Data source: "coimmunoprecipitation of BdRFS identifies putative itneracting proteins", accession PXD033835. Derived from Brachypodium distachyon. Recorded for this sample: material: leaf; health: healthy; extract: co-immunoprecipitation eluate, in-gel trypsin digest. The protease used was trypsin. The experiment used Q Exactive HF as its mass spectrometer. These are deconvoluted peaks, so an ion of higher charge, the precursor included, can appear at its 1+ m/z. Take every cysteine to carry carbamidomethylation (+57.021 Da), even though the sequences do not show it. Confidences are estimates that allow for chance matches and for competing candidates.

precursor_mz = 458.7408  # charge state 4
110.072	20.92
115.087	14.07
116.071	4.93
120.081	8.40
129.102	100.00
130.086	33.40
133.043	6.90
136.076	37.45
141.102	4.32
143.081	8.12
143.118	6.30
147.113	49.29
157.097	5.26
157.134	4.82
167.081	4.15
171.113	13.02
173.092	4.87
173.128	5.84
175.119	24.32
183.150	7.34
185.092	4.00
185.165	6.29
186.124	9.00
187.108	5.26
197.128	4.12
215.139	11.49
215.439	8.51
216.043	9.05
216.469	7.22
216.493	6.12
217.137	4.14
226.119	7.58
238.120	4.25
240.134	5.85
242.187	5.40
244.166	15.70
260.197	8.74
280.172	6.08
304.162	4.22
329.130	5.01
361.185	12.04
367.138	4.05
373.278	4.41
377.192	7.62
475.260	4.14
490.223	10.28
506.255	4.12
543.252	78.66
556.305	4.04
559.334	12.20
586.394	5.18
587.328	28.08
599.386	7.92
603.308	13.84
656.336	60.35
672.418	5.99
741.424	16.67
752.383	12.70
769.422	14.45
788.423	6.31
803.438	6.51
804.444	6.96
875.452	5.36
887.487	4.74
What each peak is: 175.119 is y1 | 304.162 is y2 | 361.185 is y3 | 490.223 is y4 | 603.308 is y5 | 788.423 is y7 | 887.487 is y8 | 367.138 is b4 | 110.072 is imm H
ID: GGDHIHAGTVVGKLEGER 0.90
Mods: none
Elemental formula: C77H126N26O26
Monoisotopic mass: 1830.9337 Da
Precursor mass error: +0.2 ppm
Matched intensity: 12%
Backbone bonds with an ion: 8 of 17
Measured neutral mass: 1830.934 Da
Specificity: one end was not made by the enzyme
Order taken from the database: G1-H4, I5-V10, G12-K13